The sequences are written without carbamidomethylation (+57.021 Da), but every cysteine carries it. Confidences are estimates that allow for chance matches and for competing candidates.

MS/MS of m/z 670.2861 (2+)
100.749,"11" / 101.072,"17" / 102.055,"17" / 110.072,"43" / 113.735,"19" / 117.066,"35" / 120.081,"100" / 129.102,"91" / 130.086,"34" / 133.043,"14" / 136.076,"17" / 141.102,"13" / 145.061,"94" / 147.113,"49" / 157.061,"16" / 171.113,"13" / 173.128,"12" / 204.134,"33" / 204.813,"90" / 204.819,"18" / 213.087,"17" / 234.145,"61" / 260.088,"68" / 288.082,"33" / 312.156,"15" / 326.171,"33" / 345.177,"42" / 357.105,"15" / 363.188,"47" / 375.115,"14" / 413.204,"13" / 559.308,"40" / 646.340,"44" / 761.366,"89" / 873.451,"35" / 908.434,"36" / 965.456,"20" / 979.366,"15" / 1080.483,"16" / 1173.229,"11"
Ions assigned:
ion	m/z
y1+ +K	147.113
y2+ +S	234.145
y3+ +E	363.188
y5+ +PV	559.308
y6+ +S	646.340
y7+ +D	761.366
y8+ +F	908.434
y9+ +G	965.456
y10+ +D	1080.483
b2+ +SG	145.061
b3+ +D	260.088
b4+ +D	375.115
y1-H2O+	129.102
y1-NH3+	130.086
y3-H2O+	345.177
b4-H2O+	357.105
a2+	117.066
GDD internal	288.082
PVE internal	326.171
SPVE internal	413.204
E immonium	102.055
F immonium	120.081
Plausible peptides:
1. SGDDGFDSPVESK, 99%
Modified residues: none; Theoretical neutral mass: 1338.5576 Da; Bond coverage: 10 of 12; Neutral mass: 1338.558 Da

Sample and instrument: Proteolytic enzyme: trypsin. Data were collected on Q Exactive.